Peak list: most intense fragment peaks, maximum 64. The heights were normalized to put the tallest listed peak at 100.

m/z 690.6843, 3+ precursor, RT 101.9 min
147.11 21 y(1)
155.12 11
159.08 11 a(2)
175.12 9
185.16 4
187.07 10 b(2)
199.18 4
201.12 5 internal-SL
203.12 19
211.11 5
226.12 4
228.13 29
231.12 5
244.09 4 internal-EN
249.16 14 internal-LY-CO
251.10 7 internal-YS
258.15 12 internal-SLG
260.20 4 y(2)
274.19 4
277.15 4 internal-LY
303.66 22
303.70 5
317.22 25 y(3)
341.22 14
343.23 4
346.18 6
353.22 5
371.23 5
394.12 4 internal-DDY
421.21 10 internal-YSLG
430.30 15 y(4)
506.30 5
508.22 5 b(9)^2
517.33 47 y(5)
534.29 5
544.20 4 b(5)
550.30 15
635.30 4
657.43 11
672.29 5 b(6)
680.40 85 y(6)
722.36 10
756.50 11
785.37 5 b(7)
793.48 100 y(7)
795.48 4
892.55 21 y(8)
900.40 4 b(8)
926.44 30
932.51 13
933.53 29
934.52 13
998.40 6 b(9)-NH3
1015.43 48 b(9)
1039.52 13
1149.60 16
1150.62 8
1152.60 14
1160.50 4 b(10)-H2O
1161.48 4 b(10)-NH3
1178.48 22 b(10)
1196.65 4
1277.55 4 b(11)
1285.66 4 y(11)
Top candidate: ADENNKIDDYVLYSLGIK
Reliability: very high
Could also be: nothing close
Monoisotopic mass: 2069.0317 Da | Mass error: -0.3 ppm | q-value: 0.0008 | Neutral mass: 2069.031 Da | Cleavage: one end was not made by the enzyme

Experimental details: Species: Streptococcus mutans serotype C. The sample: material: cytoplasmic membrane; medium: Terleckyj defined medium; genotype: wild type. The peptides result from digestion with trypsin. What were the spectra measured on? Q Exactive HF.